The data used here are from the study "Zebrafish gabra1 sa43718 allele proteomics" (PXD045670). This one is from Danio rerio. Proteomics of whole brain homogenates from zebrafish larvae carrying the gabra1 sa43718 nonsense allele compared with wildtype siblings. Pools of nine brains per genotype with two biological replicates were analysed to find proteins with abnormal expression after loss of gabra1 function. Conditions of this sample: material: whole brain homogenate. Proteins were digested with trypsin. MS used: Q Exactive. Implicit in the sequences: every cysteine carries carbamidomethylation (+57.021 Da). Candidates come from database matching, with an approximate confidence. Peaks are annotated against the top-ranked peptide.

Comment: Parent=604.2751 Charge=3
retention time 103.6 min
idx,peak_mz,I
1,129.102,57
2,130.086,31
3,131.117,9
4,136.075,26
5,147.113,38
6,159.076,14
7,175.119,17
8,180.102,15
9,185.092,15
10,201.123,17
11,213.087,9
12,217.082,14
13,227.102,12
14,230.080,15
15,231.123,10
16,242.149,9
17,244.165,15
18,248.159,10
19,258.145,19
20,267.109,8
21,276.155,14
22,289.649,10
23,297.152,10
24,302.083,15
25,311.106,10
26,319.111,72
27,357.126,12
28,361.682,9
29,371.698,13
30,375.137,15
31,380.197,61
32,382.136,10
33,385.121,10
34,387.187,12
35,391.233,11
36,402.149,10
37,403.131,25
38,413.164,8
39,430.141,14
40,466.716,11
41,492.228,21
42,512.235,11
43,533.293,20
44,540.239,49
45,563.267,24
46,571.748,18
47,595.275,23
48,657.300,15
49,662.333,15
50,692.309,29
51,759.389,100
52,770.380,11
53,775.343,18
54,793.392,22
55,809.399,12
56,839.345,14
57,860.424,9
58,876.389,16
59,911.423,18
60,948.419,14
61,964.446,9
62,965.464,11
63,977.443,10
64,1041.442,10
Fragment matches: 147.113 [y1 +K] | 276.155 [y2 +E] | 492.228 [y4 +SE] | 563.267 [y5 +A] | 692.309 [y6 +E] | 839.345 [y7 +M[Oxidation]] | 1041.442 [y9 +TT] | 657.300 [b5] | 770.380 [b6 +L] | 129.102 [y1-18] | 130.086 [y1-17] | 258.145 [y2-18] | 387.187 [y3-18] | 775.343 [y7-64] | 876.389 [y8-64] | 977.443 [y9-64]
Suggested sequence: KHEDFLTTM[Oxidation]EASEEK
Chance of being right: 0.99
Modifications: oxidation on M9
Chemical formula: C76H119N19O30S
Calculated monoisotopic mass: 1809.8091 Da
Matched intensity: 28%
Cleavages seen: 8 of 14
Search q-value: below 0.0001
Precursor neutral mass: 1809.803 Da
Order not shown by the fragments: K1-F5, S12-E13